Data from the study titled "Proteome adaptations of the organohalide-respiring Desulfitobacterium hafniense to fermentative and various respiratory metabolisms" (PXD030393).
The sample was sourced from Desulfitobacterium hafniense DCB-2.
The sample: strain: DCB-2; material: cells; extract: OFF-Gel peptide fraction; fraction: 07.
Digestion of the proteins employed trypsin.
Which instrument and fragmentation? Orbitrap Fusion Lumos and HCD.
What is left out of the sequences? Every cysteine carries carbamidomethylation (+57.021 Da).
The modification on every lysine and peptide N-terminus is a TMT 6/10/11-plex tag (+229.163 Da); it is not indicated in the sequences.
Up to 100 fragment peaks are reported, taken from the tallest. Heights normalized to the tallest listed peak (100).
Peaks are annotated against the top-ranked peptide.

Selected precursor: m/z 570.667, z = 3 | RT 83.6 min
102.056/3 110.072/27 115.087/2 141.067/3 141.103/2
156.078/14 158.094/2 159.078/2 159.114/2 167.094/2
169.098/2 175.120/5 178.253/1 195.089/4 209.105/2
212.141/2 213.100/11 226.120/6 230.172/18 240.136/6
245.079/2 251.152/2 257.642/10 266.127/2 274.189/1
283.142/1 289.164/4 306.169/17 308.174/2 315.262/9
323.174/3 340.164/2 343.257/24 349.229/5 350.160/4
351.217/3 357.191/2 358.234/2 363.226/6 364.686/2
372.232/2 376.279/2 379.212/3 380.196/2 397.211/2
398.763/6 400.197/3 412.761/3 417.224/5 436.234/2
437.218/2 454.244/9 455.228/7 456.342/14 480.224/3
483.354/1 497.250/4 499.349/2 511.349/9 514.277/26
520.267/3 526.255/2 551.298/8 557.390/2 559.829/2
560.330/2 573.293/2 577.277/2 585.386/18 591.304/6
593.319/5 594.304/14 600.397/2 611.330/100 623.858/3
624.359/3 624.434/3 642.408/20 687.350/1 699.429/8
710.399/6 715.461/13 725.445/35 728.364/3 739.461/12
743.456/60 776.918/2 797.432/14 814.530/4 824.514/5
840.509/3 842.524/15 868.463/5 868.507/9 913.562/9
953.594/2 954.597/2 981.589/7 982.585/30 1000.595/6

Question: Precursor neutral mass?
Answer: Computed: 1708.979 Da. Method: (m/z − 1.00728) × 3.

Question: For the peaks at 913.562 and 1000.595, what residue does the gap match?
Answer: The residue mass of serine (S) is 87.032, which matches the gap of 87.033.

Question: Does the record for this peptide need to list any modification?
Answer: Negative.

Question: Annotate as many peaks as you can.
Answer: y1 175.120 | y3 289.164 | y4 417.224 | y5 514.277 | y5²⁺ 257.642 | y6 611.330 | y6²⁺ 306.169 | y7 710.399 | y8 797.432 | y9 868.463 | b1 343.257 | b2 456.342 | b3 585.386 | b4 642.408 | b5 743.456 | b6 842.524 | b7 913.562 | b8 1000.595 | y1-NH3 158.094 | y4-NH3 400.197 | y5-NH3 497.250 | y6-NH3 594.304 | b5-H2O 725.445 | b6-H2O 824.514 | b8-H2O 982.585 | a1 315.262 | a3 557.390 | a5 715.461 | a6 814.530 | internal GT-H2O 141.067 | internal GT 159.078 | internal PQ 226.120 | internal PQG 283.142 | internal PPQ 323.174 | internal PQGG 340.164 | internal PPQG 380.196 | internal PPQGG 437.218 | imm E 102.056 | tag ion 230.172

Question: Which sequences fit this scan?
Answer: ILEGTVASVPPQGGR (confidence 99%)

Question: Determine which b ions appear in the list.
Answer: b1, b2, b3, b4, b5, b6, b7 and b8.

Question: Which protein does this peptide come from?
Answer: ATP-dependent Clp protease ATP-binding subunit ClpX (clpX, B8FVI0), residues 211 to 225.

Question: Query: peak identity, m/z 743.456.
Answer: mz=743.456; ion=b5; description=the first 5 residues (ILEGT), charge 1+

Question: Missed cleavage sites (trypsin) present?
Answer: No missed sites.